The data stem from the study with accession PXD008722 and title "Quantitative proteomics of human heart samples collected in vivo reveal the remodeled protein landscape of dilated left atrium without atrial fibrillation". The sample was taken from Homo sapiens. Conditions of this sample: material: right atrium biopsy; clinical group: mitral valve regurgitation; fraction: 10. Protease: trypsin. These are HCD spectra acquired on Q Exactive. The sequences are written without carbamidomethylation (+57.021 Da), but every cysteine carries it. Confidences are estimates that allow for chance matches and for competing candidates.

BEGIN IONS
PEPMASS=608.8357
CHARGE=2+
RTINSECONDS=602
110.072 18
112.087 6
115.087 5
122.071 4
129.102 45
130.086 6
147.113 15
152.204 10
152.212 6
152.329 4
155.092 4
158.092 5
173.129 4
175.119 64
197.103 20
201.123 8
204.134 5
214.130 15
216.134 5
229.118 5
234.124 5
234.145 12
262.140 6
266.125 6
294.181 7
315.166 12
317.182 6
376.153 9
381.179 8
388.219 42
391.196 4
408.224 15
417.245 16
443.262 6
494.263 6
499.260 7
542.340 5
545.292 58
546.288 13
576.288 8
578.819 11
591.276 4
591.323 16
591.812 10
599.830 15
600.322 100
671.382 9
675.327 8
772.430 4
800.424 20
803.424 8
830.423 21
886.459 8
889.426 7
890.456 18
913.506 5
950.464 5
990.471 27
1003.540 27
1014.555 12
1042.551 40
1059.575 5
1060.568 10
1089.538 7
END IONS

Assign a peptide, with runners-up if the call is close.
GRLSKEEIER
Confidence: 0.99

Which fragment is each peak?
175.119 y1, 417.245 y3, 546.288 y4, 675.327 y5, 803.424 y6, 890.456 y7, 1003.540 y8, 214.130 b2, 542.340 b5, 671.382 b6, 800.424 b7, 913.506 b8, 1042.551 b9, 158.092 y1-17, 197.103 b2-17, 772.430 a7, 1014.555 a9, 599.830 parent-18^2, 600.322 parent-17^2, 173.129 internal-LS-28, 201.123 internal-LS, 216.134 internal-SK, 112.087 imm. R-17
Likely co-fragmented peptide: KVTGEVTDPSGK/2 at m/z 609.32, with 147.113 y1, 204.134 y2, 388.219 y4, 830.423 b8, 889.426 y9, 990.471 y10, 1089.538 y11